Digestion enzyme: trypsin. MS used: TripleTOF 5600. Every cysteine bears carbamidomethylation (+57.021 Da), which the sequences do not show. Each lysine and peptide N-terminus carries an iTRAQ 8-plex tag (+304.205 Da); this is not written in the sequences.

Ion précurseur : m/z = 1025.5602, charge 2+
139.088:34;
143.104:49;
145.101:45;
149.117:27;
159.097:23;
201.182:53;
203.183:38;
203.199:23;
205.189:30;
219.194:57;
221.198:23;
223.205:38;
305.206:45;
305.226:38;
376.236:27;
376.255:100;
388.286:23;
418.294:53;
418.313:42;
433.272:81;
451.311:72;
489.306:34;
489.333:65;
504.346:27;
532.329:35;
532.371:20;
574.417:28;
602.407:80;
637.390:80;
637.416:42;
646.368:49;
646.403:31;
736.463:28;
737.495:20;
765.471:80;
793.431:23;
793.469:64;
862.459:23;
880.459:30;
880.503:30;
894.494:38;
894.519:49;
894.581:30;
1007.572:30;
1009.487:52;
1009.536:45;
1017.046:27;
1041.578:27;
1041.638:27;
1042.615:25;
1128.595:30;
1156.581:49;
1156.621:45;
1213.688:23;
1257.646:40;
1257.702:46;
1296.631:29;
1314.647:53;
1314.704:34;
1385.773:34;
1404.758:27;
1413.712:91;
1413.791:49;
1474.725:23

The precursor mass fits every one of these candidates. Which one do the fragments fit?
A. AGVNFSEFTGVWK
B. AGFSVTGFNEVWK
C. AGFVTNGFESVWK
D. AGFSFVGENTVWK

Option A.

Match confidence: 99%
Peak labels:
376.255 b1
433.272 b2
451.311 y1
504.346 a3
637.390 y2
736.463 y3
862.459 b6-H2O
894.519 y5
1009.536 b7
1017.046 precursor-NH3++
1128.595 a8
1156.581 b8
1257.646 b9
1257.702 y8
1296.631 b10-H2O
1314.647 b10
1404.758 y9
1413.712 b11